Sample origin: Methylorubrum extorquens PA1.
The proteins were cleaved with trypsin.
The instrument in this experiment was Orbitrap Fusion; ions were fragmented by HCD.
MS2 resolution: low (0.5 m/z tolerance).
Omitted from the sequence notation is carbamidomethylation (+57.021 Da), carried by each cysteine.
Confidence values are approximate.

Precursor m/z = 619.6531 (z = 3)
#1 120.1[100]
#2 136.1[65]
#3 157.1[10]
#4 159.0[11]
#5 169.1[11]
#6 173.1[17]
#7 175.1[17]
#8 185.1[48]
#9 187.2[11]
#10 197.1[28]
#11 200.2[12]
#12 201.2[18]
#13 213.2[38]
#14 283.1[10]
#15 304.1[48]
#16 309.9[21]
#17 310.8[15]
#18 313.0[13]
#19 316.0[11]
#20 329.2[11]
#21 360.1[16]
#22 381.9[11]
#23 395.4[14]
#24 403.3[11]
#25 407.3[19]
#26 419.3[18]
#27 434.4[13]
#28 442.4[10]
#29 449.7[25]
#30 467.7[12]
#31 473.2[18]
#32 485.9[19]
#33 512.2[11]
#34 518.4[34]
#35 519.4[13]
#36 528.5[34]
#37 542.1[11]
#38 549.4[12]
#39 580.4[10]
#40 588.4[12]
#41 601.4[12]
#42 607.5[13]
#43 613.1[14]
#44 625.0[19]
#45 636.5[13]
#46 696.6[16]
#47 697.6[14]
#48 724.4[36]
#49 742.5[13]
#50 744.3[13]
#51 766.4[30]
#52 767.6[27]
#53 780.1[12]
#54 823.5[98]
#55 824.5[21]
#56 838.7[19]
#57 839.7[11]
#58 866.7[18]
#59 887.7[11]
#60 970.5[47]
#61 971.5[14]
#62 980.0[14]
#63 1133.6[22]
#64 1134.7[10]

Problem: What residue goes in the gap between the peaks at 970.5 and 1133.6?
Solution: Spacing 163.1 -> tyrosine (Y), residue mass 163.1.

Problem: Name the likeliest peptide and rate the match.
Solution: IVSLDPVYFGFTVDER (99%)

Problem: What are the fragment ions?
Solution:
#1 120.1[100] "F immonium"
#2 136.1[65] "Y immonium"
#3 157.1[10] "y1-H2O+"
#4 159.0[11] "none"
#5 169.1[11] "none"
#6 173.1[17] "none"
#7 175.1[17] "y1+"
#8 185.1[48] "a2+"
#9 187.2[11] "none"
#10 197.1[28] "none"
#11 200.2[12] "none"
#12 201.2[18] "none"
#13 213.2[38] "b2+"
#14 283.1[10] "none"
#15 304.1[48] "y2+"
#16 309.9[21] "none"
#17 310.8[15] "none"
#18 313.0[13] "none"
#19 316.0[11] "none"
#20 329.2[11] "none"
#21 360.1[16] "none"
#22 381.9[11] "none"
#23 395.4[14] "b4-H2O+"
#24 403.3[11] "none"
#25 407.3[19] "none"
#26 419.3[18] "y3+"
#27 434.4[13] "none"
#28 442.4[10] "none"
#29 449.7[25] "none"
#30 467.7[12] "none"
#31 473.2[18] "none"
#32 485.9[19] "y8++"
#33 512.2[11] "none"
#34 518.4[34] "y4+"
#35 519.4[13] "y4+ isotope"
#36 528.5[34] "b5+"
#37 542.1[11] "none"
#38 549.4[12] "none"
#39 580.4[10] "none"
#40 588.4[12] "none"
#41 601.4[12] "y5-H2O+"
#42 607.5[13] "b6-H2O+"
#43 613.1[14] "none"
#44 625.0[19] "none"
#45 636.5[13] "none"
#46 696.6[16] "none"
#47 697.6[14] "none"
#48 724.4[36] "b7+"
#49 742.5[13] "none"
#50 744.3[13] "none"
#51 766.4[30] "y6+"
#52 767.6[27] "none"
#53 780.1[12] "none"
#54 823.5[98] "y7+"
#55 824.5[21] "y7+ isotope"
#56 838.7[19] "none"
#57 839.7[11] "none"
#58 866.7[18] "none"
#59 887.7[11] "b8+"
#60 970.5[47] "y8+"
#61 971.5[14] "y8+ isotope"
#62 980.0[14] "none"
#63 1133.6[22] "y9+"
#64 1134.7[10] "y9+ isotope"

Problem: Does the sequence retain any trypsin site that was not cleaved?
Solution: Zero.

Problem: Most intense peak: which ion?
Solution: At m/z 120.1 the ion is F immonium, which denotes the immonium ion of phenylalanine.

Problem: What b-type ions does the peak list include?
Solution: b2, b5, b7 and b8.

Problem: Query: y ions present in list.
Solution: y1, y2, y3, y4, y6, y7, y8 and y9.